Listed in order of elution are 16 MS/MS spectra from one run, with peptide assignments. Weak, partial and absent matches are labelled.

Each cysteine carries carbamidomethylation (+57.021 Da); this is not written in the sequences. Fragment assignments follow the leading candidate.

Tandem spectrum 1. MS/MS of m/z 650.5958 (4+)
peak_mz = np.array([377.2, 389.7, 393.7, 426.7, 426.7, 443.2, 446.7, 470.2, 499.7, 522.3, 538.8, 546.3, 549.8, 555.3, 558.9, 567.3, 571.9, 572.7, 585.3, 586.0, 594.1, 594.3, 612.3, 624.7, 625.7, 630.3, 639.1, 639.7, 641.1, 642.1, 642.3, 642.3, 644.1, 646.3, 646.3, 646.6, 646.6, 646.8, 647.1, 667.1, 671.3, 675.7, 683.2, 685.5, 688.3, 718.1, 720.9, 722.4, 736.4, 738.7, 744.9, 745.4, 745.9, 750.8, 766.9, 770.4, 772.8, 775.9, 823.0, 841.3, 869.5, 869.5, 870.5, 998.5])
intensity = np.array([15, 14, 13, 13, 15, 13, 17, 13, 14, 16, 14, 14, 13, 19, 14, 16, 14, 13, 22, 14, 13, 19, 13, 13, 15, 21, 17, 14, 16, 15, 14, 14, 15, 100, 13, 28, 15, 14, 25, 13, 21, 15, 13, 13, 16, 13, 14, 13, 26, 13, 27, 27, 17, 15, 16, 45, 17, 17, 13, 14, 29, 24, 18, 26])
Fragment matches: 555.3 is y5; 642.3 is y6; 770.4 is y7; 869.5 is y8; 998.5 is y9; 558.9 is b10(2+); 594.3 is b11(2+); 744.9 is b14(2+); 646.3 is precursor-H2O(4+)
Top candidate: EIKNGRLAM(ox)SAMLGLEVQSHITGK
Confidence: 0.80
Alternative assignments: EIKNGRLAMSAM(ox)LGLEVQSHITGK, probability 0.05
From protein: Chloroplast light-harvesting complex I protein (Lhca5, A8HPC6); Measured neutral mass: 2598.354 Da

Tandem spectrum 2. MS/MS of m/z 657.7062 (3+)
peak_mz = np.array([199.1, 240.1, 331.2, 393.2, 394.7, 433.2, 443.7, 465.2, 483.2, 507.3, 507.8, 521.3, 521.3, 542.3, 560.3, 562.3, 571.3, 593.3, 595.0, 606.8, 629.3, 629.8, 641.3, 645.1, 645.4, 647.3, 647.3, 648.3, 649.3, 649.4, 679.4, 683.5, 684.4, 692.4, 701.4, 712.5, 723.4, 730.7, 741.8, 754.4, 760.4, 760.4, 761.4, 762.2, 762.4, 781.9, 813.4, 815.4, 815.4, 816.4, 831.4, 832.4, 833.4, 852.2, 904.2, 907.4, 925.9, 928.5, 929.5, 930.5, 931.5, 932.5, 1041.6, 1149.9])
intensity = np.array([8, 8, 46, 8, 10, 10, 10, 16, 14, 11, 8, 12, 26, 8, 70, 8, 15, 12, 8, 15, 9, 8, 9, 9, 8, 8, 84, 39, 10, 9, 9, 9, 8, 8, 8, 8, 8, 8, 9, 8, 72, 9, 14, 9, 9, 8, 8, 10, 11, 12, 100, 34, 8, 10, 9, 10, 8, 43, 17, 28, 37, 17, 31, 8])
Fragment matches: 331.2 is y3; 560.3 is y6; 647.3 is y7; 760.4 is y8; 831.4 is y9; 930.5 is y10; 199.1 is b3(2+); 815.4 is b7; 928.5 is b8; 1041.6 is b9; 521.3 is b9(2+); 606.8 is b11(2+); 542.3 is y6-H2O; 629.3 is y7-H2O; 813.4 is y9-H2O; 904.2 is b18-H2O(2+); 571.3 is b10(2+) or y17(3+); 648.3 is y7 M+1; 832.4 is y9 M+1; 929.5 is b8 M+1
Top candidate: MKHIAAYLLVALSGATPSK
Confidence: 0.99
Calculated mass: 1970.1023 Da; Error: -2.8 ppm; Explained intensity: 60%; From protein: 60S large subunit ribosomal protein P2 (A0A7L5NVS3); Measured neutral mass: 1970.097 Da; Order taken from the database: M1-H3, I4-Y7, G14-T16, P17-K19

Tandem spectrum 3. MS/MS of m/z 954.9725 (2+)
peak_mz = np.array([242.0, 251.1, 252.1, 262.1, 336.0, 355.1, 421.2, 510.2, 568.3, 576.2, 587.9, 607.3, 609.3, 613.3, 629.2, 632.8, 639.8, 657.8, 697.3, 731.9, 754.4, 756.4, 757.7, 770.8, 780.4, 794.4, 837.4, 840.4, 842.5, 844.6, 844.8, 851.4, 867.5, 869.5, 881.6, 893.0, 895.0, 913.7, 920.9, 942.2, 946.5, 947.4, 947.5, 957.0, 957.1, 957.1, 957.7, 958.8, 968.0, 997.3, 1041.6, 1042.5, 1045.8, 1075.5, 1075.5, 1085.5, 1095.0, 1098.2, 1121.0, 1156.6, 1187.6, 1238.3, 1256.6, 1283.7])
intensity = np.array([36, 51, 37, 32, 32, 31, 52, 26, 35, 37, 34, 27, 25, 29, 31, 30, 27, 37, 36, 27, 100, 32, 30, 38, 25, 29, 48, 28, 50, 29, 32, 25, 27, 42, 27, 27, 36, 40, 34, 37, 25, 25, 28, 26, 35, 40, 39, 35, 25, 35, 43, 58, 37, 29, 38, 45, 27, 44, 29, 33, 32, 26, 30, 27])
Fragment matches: 1042.5 is y9; 794.4 is y13(2+); 251.1 is b2; 421.2 is b4; 568.3 is b5; 754.4 is b6; 867.5 is b7
Top candidate: HLAVFWISCEAGTYVR
Confidence: 0.90
Calculated mass: 1907.9352 Da; Error: -2.5 ppm; Explained intensity: 16%; From protein: Cbf5p (Q9LL82); Measured neutral mass: 1907.930 Da; Order taken from the database: H1-L2, S8-R16

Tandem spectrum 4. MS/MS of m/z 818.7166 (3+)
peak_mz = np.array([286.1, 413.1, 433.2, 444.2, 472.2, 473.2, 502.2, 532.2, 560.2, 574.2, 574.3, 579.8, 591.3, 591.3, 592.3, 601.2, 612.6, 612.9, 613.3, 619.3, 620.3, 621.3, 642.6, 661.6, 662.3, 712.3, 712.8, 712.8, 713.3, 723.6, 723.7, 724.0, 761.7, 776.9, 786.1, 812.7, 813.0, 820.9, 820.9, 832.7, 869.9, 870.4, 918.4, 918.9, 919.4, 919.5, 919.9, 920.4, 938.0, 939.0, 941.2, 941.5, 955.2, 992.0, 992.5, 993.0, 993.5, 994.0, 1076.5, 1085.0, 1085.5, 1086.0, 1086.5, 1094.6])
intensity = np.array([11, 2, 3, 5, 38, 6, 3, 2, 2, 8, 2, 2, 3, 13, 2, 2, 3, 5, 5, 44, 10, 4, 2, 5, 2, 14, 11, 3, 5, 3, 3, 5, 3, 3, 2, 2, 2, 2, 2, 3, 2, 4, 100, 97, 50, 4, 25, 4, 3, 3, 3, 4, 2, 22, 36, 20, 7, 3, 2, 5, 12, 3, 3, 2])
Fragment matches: 712.3 is y13(2+); 776.9 is y14(2+); 869.9 is y16(2+); 918.4 is y17(2+); 992.5 is y18(2+); 1085.5 is y19(2+); 286.1 is b3; 472.2 is b4; 619.3 is b5; 601.2 is b5-H2O; 591.3 is a5; 473.2 is b4 M+1; 620.3 is b5 M+1
Top candidate: DGLWFPDAEPPAHLTGEYPADR
Confidence: 0.90
Calculated mass: 2453.1288 Da; Error: -0.3 ppm; Explained intensity: 44%; From protein: Chloroplast light-harvesting complex I protein (Lhca4, A8HPC1); Measured neutral mass: 2453.128 Da; Order taken from the database: D1-L3, D7-A8, P10-R22

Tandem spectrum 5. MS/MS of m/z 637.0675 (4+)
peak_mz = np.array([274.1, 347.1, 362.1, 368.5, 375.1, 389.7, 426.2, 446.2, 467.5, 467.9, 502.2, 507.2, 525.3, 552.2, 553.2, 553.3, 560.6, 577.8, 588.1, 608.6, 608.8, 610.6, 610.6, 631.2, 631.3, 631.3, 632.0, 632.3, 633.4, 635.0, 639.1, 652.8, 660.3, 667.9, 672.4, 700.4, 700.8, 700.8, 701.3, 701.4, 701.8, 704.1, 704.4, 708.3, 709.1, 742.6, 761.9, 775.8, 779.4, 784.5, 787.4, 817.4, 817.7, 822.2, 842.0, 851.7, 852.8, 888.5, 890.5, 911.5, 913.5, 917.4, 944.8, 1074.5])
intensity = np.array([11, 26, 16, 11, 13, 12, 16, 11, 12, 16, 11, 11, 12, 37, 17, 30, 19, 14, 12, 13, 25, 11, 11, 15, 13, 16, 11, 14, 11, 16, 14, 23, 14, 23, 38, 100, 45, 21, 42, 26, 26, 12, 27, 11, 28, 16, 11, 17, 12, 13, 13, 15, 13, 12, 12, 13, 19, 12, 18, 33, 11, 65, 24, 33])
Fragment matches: 347.1 is y3; 631.3 is y5; 917.4 is y8; 608.8 is y10(2+); 652.8 is y11(2+); 700.8 is y12(2+); 700.4 is b5; 911.5 is b8; 1074.5 is b9; 779.4 is b6-H2O; 525.3 is a4; 672.4 is a5
Top candidate: RPLWFPGGYAPSWLTGQHFGDR
Confidence: 0.90
Calculated mass: 2544.2451 Da; Error: -1.6 ppm; Explained intensity: 34%; From protein: Chloroplast light-harvesting complex I protein (Lhca7, A8HPD3); Measured neutral mass: 2544.241 Da; Order taken from the database: R1-F5, P6-G8, W13-L14, T15-Q17, H18-F19, G20-R22

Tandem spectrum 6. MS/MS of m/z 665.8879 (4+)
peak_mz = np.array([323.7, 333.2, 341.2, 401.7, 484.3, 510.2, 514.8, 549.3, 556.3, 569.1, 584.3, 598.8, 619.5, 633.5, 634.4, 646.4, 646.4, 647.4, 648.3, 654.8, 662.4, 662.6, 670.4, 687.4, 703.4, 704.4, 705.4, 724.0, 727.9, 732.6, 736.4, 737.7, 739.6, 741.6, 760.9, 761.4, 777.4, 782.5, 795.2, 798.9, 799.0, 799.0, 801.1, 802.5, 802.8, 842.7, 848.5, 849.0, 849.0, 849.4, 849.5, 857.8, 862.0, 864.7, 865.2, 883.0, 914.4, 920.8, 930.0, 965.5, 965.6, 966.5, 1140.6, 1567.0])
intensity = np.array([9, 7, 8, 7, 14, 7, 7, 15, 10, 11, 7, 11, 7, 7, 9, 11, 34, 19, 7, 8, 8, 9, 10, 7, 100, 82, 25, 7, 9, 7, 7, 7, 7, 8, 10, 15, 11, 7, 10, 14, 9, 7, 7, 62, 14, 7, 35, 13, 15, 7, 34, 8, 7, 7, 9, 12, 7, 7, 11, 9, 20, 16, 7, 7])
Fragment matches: 549.3 is y4; 646.4 is y5; 323.7 is y5(2+); 703.4 is y6; 802.5 is y7; 401.7 is y7(2+); 965.6 is y8; 761.4 is y13(2+); 802.8 is y21(3+); 914.4 is b9; 1140.6 is b11; 798.9 is b15(2+); 848.5 is b16(2+); 930.0 is b17(2+); 865.2 is y15-H2O(2+); 584.3 is a6; 966.5 is y8 M+1
Top candidate: AAIEKVNGMLLKSLQVYVGPFVKR
Confidence: 0.90
Calculated mass: 2659.5247 Da; Error: -0.8 ppm; Explained intensity: 42%; From protein: Polyadenylate-binding protein (PABP1D, A0AA51UD16); Measured neutral mass: 2659.522 Da; Order taken from the database: A1-I3, E4-M9, K12-Q15, F21-R24

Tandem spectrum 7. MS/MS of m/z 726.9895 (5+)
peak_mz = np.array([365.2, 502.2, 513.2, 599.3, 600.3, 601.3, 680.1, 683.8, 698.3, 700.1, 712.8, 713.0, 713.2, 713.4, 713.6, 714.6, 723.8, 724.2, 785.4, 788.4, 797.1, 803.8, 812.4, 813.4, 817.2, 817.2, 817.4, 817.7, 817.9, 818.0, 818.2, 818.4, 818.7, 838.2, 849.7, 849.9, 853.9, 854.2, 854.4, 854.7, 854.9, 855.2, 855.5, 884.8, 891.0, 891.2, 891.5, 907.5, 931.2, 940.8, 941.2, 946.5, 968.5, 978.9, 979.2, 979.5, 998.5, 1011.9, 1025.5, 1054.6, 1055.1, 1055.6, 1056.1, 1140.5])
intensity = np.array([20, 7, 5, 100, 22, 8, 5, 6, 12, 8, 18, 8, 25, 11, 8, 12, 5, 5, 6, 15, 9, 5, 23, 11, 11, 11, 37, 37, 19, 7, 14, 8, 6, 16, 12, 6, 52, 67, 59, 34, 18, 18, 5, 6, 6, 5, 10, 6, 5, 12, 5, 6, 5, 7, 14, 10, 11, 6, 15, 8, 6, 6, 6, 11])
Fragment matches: 365.2 is y3; 502.2 is y4; 599.3 is y5; 698.3 is y6; 812.4 is y7; 968.5 is y9; 1025.5 is y10; 513.2 is y10(2+); 1140.5 is y11; 818.4 is y24(3+); 979.5 is b9; 1054.6 is b20(2+); 940.8 is b28(3+); 998.5 is b19(2+) or y29(3+); 600.3 is y5 M+1; 813.4 is y7 M+1
Top candidate: AFM(ox)DTGLARVTTGARIFAVLKGVVDGGVNVPHSMK
Confidence: 0.90
Calculated mass: 3629.9174 Da; Error: -1.7 ppm; Explained intensity: 29%; From protein: 60S large subunit ribosomal protein uL18 (A0A7L5NT06); Measured neutral mass: 3629.911 Da; Order taken from the database: A1-R9, V10-T11, T12-L20, K21-V24, G27-V28, S33-K35

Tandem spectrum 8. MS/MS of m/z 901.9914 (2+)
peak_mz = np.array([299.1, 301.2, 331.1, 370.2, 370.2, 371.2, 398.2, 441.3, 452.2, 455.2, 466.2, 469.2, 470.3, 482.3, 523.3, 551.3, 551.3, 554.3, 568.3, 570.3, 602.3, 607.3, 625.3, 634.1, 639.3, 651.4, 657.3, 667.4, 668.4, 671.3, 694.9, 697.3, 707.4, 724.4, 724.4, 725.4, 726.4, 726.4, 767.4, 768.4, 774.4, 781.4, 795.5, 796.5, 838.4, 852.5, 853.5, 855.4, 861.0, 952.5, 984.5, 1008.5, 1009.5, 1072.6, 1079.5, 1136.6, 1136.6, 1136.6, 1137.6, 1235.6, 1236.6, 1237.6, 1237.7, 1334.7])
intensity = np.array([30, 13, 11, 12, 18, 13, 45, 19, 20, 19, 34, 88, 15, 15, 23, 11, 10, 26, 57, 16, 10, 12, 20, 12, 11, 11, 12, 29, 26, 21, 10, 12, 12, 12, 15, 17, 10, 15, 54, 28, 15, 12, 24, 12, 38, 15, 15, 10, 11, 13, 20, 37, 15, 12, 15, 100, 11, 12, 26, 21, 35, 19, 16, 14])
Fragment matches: 466.2 is y4; 767.4 is y7; 838.4 is y8; 1008.5 is y10; 1079.5 is y11; 1136.6 is y12; 1235.6 is y13; 1334.7 is y14; 299.1 is b3; 398.2 is b4; 469.2 is b5; 568.3 is b6; 667.4 is b7; 724.4 is b8; 795.5 is b9; 852.5 is b10; 452.2 is b5-NH3; 551.3 is b6-NH3; 707.4 is b8-NH3; 370.2 is a4; 441.3 is a5; 639.3 is a7; 470.3 is b5 M+1; 768.4 is y7 M+1; 796.5 is b9 M+1; 1009.5 is y10 M+1
Top candidate: ALNVAVVGAGLAGMITAM(ox)K
Confidence: 0.60
Alternative assignments: ALNVAVVGAGLAGM(ox)ITAMK, probability 0.40
From protein: Zeta-carotene desaturase, chloroplastic/chromoplastic (crtQ, A0A455R611); Measured neutral mass: 1801.968 Da

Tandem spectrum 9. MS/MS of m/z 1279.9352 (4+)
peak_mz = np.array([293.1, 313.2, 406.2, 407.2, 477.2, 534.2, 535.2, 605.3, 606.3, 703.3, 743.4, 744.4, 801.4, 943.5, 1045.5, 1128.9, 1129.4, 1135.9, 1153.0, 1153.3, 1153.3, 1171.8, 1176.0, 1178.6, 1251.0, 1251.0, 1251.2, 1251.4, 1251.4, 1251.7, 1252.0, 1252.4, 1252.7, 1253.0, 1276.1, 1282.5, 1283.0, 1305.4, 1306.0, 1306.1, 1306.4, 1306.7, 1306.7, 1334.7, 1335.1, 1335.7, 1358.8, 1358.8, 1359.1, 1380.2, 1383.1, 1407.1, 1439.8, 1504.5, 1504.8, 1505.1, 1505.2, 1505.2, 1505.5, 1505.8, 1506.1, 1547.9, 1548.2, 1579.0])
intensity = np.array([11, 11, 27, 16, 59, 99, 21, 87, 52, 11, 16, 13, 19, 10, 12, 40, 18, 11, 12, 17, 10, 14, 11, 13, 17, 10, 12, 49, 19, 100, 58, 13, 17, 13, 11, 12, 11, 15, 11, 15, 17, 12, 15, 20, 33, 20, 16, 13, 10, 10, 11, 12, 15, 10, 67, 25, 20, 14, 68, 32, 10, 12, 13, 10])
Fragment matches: nothing assigned
Top candidate: unknown
Measured neutral mass: 5115.712 Da

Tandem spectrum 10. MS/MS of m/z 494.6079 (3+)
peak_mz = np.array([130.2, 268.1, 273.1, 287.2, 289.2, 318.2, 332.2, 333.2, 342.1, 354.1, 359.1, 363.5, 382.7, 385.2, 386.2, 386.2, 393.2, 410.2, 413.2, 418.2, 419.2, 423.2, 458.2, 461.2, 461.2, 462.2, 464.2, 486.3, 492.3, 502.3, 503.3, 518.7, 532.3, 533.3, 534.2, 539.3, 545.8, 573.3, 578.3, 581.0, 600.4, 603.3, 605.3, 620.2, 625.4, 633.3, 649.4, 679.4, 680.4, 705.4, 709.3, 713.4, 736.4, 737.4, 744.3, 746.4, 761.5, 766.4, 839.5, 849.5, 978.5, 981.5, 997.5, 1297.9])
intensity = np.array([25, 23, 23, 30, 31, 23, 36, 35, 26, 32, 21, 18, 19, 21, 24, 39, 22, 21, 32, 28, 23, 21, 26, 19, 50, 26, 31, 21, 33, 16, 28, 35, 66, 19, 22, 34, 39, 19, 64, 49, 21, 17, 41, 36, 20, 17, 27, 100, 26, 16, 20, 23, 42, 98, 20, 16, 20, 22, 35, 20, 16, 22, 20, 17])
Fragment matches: 289.2 is y3; 461.2 is y5; 532.3 is y6; 679.4 is y7; 736.4 is y8; 849.5 is y9; 534.2 is y11(2+); 649.4 is y13(2+); 486.3 is b5; 633.3 is b6; 746.4 is b7; 342.1 is y4-H2O; 978.5 is y10-H2O; 393.2 is b8-H2O(2+); 502.3 is b10-H2O(2+); 458.2 is a5; 605.3 is a6; 533.3 is y6 M+1; 680.4 is y7 M+1
Top candidate: LAMVAFLGFATAAAK
Confidence: 0.99
Calculated mass: 1480.8112 Da; Error: -6.3 ppm; Explained intensity: 32%; From protein: Chloroplast light-harvesting protein CP29 Lhcb4 (A4QPH7); Measured neutral mass: 1480.802 Da; Order taken from the database: L1-A2, M3-V4, T11-A12, A13-K15

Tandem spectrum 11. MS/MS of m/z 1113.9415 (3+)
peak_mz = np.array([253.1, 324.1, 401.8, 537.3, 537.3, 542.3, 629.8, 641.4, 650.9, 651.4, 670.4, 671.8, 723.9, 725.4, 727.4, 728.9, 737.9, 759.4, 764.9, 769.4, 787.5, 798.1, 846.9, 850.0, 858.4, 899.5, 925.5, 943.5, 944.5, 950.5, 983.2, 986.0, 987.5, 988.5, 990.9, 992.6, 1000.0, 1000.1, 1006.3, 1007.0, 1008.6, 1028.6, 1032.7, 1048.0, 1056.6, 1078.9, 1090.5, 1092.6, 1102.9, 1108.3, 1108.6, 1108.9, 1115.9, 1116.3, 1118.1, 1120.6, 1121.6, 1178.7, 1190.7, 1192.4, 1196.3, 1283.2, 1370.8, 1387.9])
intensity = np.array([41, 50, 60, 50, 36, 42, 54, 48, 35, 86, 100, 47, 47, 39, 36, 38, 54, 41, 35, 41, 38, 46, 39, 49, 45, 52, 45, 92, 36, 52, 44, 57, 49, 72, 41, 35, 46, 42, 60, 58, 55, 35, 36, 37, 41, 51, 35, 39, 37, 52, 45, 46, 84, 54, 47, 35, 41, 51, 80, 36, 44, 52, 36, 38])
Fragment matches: 670.4 is y6; 987.5 is y9; 986.0 is y18(2+); 537.3 is b5; 1370.8 is b13; 850.0 is b16(2+); 943.5 is b18(2+); 1000.0 is b19(2+); 1056.6 is b20(2+); 1120.6 is b21(2+); 1108.3 is precursor-H2O(3+)
Top candidate: PLVQVLKISSFSAEQAGEILEIAMDIKANPK
Confidence: 0.90
Calculated mass: 3338.8160 Da; Error: -4.0 ppm; Explained intensity: 20%; From protein: ornithine carbamoyltransferase (A0A142D9X7); Measured neutral mass: 3338.803 Da; Order taken from the database: P1-V5, L6-A13, E14-A16, G17-E18, A23-D25, I26-K31

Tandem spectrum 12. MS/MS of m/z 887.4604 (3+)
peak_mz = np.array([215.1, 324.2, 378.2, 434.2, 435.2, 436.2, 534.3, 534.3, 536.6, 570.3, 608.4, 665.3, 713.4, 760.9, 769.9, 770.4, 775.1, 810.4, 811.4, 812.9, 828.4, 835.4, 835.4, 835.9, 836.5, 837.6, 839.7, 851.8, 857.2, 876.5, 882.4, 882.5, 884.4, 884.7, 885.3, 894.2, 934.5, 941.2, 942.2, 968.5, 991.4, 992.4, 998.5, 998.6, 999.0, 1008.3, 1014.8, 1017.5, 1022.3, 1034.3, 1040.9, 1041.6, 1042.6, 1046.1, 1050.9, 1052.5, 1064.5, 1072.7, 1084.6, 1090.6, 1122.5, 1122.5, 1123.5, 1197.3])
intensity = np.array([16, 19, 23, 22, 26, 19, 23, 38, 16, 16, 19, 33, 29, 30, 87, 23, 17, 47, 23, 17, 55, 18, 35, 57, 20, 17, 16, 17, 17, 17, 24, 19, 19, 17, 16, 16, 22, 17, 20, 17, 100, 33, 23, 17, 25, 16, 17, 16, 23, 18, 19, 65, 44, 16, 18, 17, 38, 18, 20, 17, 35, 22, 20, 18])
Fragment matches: 378.2 is y4; 435.2 is y5; 534.3 is y6; 665.3 is y7; 828.4 is y8; 991.4 is y9; 1122.5 is y10; 810.4 is y14(2+); 608.4 is b6; 1041.6 is b11; 570.3 is b12(2+); 713.4 is b14(2+); 769.9 is b15(2+); 835.9 is b16(2+); 1064.5 is b19(2+); 882.5 is b9-NH3; 760.9 is b15-H2O(2+); 998.5 is y18(2+) or b18(2+); 992.4 is y9 M+1; 1042.6 is b11 M+1
Top candidate: GKVPLIGFSAAPWTLMYYMVGGSSK
Confidence: 0.99
Calculated mass: 2659.3542 Da; Error: +1.9 ppm; Explained intensity: 49%; From protein: Uroporphyrinogen decarboxylase (A0A1L3A3Y5); Measured neutral mass: 2659.359 Da; Order taken from the database: G1-I6, G7-A11, W13-T14, G22-K25

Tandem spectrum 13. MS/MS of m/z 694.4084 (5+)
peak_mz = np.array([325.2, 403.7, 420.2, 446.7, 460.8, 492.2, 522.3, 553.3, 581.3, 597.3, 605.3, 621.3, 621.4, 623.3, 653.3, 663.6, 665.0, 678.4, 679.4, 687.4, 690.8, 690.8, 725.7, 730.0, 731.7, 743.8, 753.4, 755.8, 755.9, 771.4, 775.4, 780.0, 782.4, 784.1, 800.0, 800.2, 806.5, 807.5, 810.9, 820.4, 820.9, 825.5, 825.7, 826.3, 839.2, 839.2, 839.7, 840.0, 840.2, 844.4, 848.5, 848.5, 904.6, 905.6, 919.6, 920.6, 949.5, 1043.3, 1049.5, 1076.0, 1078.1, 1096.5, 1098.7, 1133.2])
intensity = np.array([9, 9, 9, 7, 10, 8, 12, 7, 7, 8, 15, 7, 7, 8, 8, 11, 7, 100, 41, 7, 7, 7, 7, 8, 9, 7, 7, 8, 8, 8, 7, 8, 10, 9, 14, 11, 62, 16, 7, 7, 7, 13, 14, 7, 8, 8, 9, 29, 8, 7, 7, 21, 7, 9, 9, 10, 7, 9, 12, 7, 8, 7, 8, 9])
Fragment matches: 522.3 is y4; 621.4 is y5; 678.4 is y6; 806.5 is y7; 403.7 is y7(2+); 919.6 is y8; 730.0 is y13(2+); 848.5 is y15(2+); 904.6 is y16(2+); 1133.2 is y20(2+); 755.8 is y20(3+); 605.3 is b6; 325.2 is b4-H2O; 839.2 is y22(3+) or y15-H2O(2+); 679.4 is y6 M+1; 807.5 is y7 M+1
Top candidate: LGTADFLVHHIHAFTIHVTVLILLKGVLFSR
Confidence: 0.99
Calculated mass: 3466.9969 Da; Error: +2.5 ppm; Explained intensity: 45%; From protein: Photosystem I P700 chlorophyll a apoprotein A1 (psaA, P19430); Measured neutral mass: 3467.006 Da; Order taken from the database: L1-F6, L7-I11, H12-T15, H17-V18, T19-L23, L28-R31

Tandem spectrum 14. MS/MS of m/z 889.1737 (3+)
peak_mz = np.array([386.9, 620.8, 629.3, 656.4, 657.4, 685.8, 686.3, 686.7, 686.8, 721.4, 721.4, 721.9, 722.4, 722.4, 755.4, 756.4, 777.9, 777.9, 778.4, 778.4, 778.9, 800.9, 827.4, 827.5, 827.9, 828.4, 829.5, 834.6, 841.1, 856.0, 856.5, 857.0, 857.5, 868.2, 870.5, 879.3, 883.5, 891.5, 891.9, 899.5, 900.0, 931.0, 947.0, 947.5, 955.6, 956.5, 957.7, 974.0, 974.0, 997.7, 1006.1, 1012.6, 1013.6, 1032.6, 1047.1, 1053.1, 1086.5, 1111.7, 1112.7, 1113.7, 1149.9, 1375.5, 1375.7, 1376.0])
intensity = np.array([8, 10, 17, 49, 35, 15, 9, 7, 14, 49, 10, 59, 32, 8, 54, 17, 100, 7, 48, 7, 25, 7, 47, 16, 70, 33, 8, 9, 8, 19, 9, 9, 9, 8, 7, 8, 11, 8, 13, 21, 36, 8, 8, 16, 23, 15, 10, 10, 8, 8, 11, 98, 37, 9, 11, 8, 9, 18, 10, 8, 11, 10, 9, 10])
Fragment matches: 656.4 is y6; 755.4 is y7; 955.6 is y9; 1012.6 is y10; 1111.7 is y11; 870.5 is y17(2+); 1053.1 is y20(2+); 629.3 is b11(2+); 685.8 is b12(2+); 721.9 is b13(2+); 777.9 is b14(2+); 827.9 is b15(2+); 856.0 is b16(2+); 900.0 is b17(2+); 1006.1 is b19(2+); 947.0 is b18-H2O(2+); 883.5 is precursor-H2O(3+); 756.4 is y7 M+1; 956.5 is y9 M+1; 1013.6 is y10 M+1; 1112.7 is y11 M+1
Top candidate: VSEVFHARLSMLAIVGSIVPELLGK
Confidence: 0.90
Calculated mass: 2664.5037 Da; Error: -1.7 ppm; Explained intensity: 52%; Measured neutral mass: 2664.499 Da; Order taken from the database: V1-F5, H6-R8, L9-M11, P20-K25

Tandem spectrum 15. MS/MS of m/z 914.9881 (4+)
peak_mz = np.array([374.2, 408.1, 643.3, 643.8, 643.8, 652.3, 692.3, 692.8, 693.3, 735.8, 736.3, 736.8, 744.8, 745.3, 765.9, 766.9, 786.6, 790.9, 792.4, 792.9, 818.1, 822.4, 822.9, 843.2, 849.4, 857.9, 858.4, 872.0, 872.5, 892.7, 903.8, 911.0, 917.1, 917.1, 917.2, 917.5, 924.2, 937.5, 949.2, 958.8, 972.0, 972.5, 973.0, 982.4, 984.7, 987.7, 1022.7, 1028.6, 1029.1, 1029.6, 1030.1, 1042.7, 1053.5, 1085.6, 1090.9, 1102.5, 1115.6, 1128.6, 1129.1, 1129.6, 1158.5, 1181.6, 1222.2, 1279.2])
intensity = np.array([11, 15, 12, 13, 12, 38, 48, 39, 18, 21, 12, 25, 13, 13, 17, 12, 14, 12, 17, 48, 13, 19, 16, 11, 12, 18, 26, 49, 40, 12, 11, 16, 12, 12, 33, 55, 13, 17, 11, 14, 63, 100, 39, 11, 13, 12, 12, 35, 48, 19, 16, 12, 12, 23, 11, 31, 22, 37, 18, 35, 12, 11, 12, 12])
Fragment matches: 786.6 is y7; 765.9 is y13(2+); 822.4 is y14(2+); 872.0 is y15(2+); 972.5 is y17(2+); 1029.1 is y18(2+); 1128.6 is y20(2+); 374.2 is b3; 1102.5 is b10; 858.4 is b16(2+); 949.2 is b18-H2O(2+); 1085.6 is y19(2+) or b10-NH3
Top candidate: YPIPSNDDSILSVSLILSVLCNSINRGVNNKVR
Confidence: 0.90
Calculated mass: 3655.9356 Da; Error: -3.4 ppm; Explained intensity: 27%; From protein: Small ribosomal subunit protein uS2c (rps2, P30389); Measured neutral mass: 3655.923 Da; Order taken from the database: Y1-I3, P4-I10, L11-V13, S14-L15, L17-S18, C21-R26, G27-R33

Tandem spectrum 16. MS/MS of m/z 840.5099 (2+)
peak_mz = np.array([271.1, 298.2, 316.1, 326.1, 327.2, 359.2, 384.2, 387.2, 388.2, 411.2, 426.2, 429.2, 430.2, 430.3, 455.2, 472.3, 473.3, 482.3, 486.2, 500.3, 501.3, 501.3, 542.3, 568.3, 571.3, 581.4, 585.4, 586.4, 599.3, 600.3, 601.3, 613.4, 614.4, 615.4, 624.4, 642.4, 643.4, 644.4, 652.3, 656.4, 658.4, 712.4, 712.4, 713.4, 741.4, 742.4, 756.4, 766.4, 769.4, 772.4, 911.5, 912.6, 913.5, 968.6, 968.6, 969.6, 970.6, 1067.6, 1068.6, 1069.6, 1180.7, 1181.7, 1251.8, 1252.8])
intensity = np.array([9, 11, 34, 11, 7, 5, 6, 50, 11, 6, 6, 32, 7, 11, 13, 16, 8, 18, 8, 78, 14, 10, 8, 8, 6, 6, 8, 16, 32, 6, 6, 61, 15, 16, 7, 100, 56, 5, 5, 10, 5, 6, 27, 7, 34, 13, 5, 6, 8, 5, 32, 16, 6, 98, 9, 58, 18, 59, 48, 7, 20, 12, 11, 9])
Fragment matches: 430.3 is y4; 642.4 is y6; 741.4 is y7; 911.5 is y9; 968.6 is y10; 1067.6 is y11; 1180.7 is y12; 1251.8 is y13; 316.1 is b3; 429.2 is b4; 500.3 is b5; 613.4 is b6; 712.4 is b7; 769.4 is b8; 624.4 is y6-H2O; 298.2 is b3-H2O; 411.2 is b4-H2O; 482.3 is b5-H2O; 472.3 is a5; 585.4 is a6; 501.3 is b5 M+1; 614.4 is b6 M+1; 713.4 is b7 M+1; 742.4 is y7 M+1; 912.6 is y9 M+1; 1068.6 is y11 M+1; 1181.7 is y12 M+1; 1252.8 is y13 M+1
Top candidate: LAMLAIVGAVVPDILGK
Confidence: 0.99
Calculated mass: 1679.0055 Da; Error: -0.2 ppm; Explained intensity: 64%; From protein: Chloroplast light-harvesting complex I protein (Lhca5, A8HPC6); Measured neutral mass: 1679.005 Da; Order taken from the database: L1-M3, A9-V10, P12-D13, I14-K17

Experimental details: Material from Euglena gracilis was analysed. Sample conditions: strain: NIES-48; material: cells; treatment: anaerobic (sealed, dark, no shaking, 2 days); medium: nitrogen-free modified Cramer-Myers medium pH 3.5; extract: K-epsilon-GG ubiquitin remnant peptide enrichment; method: timsTOF HT, 60 min gradient, DDA. The digestion used trypsin. Low-resolution MS/MS; allow 0.5 m/z on fragment masses.